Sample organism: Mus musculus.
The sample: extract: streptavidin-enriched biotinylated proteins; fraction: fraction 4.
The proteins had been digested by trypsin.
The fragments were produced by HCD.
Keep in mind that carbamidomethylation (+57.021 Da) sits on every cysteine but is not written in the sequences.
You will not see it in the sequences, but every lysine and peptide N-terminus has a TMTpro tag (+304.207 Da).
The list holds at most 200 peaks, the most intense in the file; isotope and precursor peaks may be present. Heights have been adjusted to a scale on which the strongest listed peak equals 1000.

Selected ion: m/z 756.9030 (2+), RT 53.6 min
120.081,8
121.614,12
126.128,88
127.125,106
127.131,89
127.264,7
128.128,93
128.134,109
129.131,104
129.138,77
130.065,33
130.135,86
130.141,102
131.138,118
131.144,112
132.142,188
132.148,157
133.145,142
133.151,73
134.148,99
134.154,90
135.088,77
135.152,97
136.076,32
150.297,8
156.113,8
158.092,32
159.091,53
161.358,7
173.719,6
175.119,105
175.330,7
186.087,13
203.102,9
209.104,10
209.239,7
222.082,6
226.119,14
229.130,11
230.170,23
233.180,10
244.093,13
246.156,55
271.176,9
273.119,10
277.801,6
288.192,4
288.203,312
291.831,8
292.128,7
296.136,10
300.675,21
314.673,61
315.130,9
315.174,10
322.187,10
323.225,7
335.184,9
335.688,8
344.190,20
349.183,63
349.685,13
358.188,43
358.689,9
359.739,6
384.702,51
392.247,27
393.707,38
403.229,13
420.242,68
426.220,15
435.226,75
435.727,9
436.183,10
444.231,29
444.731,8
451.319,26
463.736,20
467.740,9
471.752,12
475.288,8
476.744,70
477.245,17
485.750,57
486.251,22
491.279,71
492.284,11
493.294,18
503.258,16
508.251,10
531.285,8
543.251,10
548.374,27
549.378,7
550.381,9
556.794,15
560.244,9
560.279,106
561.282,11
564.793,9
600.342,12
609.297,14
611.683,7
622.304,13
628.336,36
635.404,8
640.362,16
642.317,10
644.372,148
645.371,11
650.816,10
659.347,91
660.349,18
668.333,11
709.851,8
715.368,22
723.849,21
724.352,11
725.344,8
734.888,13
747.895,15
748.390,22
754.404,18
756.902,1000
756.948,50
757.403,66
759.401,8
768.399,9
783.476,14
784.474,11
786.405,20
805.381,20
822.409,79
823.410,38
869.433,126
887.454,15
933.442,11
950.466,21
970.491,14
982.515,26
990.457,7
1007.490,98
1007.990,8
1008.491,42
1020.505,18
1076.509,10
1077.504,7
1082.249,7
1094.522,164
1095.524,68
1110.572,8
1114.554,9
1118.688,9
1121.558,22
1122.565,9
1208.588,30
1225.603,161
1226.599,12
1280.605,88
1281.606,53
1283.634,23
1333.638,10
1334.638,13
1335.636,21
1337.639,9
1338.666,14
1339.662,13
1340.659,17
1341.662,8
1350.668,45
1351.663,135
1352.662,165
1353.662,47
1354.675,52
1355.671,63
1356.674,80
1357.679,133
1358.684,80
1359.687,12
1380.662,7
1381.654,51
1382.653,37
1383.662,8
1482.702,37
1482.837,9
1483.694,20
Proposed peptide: STFNDLQDLR
Certainty: almost certain, 99%
Modified residues: only the fixed ones; Elemental formula: C59[13C]7H106N16[15N]2O22; Monoisotopic mass: 1511.7905 Da; Share of listed intensity explained: 51%; Bonds covered: 9 of 9; Order not shown by the fragments: none
Peak identities:
120.081	immonium F
126.128	reporter
127.125	reporter
127.131	reporter
128.128	reporter
128.134	reporter
129.131	reporter
129.138	reporter
130.135	reporter
130.141	reporter
131.138	reporter
131.144	reporter
132.142	reporter
132.148	reporter
133.145	reporter
133.151	reporter
134.148	reporter
134.154	reporter
135.152	reporter
158.092	y1-NH3
175.119	y1
271.176	y2-NH3
288.203	y2
392.247	b1
403.229	y3
475.288	b2-H2O
493.294	b2
531.285	y4
640.362	b3
644.372	y5
645.371	y5 iso1
747.895	prec-H2O^2
748.390	prec-NH3^2
754.404	b4
756.902	prec^2
757.403	prec^2 iso1
759.401	y6
869.433	b5
982.515	b6
1020.505	y8
1110.572	b7
1121.558	y9
1122.565	y9 iso1
1225.603	b8
1226.599	b8 iso1